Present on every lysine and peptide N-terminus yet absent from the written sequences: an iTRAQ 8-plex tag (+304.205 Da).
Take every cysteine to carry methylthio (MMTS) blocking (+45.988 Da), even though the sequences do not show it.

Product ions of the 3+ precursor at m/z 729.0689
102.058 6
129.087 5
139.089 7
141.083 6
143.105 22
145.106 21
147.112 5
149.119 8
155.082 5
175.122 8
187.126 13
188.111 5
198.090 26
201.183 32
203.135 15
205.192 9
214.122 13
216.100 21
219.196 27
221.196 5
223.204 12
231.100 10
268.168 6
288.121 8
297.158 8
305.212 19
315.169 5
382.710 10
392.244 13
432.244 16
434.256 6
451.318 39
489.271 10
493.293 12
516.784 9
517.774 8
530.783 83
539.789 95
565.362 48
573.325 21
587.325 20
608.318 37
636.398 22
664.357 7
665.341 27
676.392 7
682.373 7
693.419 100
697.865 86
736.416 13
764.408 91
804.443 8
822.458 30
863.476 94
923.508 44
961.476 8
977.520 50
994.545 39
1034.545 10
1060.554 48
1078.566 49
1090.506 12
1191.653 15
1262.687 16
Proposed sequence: STN(deam)GVVNTLATEGANK
Chance of being right: 99%
Modifications: deamidation on N3; Molecular formula: C78[13C]14H157N25[15N]2O33; Calculated mass: 2184.1847 Da; Backbone bonds with an ion: 15 of 15; Neutral mass: 2184.185 Da
Assignments:
693.419  y4
863.476  b6
764.408  b5
977.520  b7
1078.566  b8
565.362  y2
1060.554  b8-H2O
923.508  y6
994.545  y7
451.318  y1
608.318  b3
822.458  y5
665.341  b4
636.398  y3
305.212  intact tag
1262.687  b10
1191.653  b9
392.244  b1
736.416  a5
493.293  b2
288.121  int(TEG)
676.392  y4-NH3

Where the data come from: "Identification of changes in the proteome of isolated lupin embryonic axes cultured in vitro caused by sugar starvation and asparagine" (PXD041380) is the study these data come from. Species listed for the study: Lupinus albus and Lupinus mutabilis. The peptides result from digestion with trypsin. MS instrument: Q Exactive.